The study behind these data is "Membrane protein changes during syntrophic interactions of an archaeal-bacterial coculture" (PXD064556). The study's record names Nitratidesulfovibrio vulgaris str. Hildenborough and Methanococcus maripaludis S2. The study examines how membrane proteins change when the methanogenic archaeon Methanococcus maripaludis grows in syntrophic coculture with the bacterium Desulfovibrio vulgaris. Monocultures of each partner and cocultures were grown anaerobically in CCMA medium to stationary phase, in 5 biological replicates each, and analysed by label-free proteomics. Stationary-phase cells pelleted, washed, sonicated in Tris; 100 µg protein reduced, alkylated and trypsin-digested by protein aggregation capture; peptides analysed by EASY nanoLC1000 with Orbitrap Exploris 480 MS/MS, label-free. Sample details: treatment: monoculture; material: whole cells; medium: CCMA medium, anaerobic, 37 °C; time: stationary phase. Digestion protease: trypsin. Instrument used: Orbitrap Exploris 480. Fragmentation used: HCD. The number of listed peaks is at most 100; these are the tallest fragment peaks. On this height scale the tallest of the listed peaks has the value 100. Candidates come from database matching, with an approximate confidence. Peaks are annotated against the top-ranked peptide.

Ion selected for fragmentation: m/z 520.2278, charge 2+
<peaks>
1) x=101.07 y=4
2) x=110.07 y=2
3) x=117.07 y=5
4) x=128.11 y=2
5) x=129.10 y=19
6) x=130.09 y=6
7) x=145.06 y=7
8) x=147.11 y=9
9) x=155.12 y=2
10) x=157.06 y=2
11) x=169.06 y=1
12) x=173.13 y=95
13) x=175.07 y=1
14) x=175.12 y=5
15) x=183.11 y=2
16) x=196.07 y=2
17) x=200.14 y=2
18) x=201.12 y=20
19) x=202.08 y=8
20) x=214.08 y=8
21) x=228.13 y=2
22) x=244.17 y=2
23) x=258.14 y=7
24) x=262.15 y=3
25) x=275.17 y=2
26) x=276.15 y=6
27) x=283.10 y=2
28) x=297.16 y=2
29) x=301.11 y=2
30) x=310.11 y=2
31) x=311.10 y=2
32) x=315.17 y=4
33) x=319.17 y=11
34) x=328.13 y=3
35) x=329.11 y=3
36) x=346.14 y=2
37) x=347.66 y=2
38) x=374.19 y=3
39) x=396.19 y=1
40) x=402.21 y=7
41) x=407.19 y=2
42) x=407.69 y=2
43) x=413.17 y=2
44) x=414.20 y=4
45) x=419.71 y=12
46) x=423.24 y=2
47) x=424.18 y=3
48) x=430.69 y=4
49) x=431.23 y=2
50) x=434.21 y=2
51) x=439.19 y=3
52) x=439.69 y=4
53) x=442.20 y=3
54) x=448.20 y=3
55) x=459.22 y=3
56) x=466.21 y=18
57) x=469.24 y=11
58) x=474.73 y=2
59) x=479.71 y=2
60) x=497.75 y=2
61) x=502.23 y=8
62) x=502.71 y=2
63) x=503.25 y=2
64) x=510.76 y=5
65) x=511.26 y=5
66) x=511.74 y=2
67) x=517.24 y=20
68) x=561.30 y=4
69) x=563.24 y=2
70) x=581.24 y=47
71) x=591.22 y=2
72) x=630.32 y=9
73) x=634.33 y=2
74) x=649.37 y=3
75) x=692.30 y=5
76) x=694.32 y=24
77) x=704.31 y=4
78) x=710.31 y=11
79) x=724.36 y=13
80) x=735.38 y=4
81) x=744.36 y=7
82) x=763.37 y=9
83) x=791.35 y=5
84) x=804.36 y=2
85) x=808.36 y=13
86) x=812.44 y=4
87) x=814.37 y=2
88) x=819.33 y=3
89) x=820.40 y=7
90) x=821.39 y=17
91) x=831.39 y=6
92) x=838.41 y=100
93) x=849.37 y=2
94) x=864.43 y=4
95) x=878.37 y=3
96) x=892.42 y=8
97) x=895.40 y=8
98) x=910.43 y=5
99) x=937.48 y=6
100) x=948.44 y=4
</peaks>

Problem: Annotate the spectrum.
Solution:
mz,ion
117.07,a2
145.06,b2
175.12,y1
214.08,b3-H2O
262.15,y2
297.16,int SNL-H2O
315.17,int SNL
319.17,y3
328.13,b4-H2O
329.11,b4-NH3
346.14,b4
347.66,y6^2
402.21,y4-CH4SO
439.19,y8-H2O^2
439.69,y8-NH3^2
442.20,b5-NH3
448.20,y8^2
459.22,b5
466.21,y4
517.24,y5-CH4SO
581.24,y5
630.32,y6-CH4SO
694.32,y6
744.36,y7-CH4SO
808.36,y7
831.39,y8-CH4SO
878.37,y8-NH3
895.40,y8

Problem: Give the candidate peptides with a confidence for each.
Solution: GSSNLDM(+15.99)GSR
Est. probability: 0.99

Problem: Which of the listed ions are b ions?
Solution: b2, b4 and b5.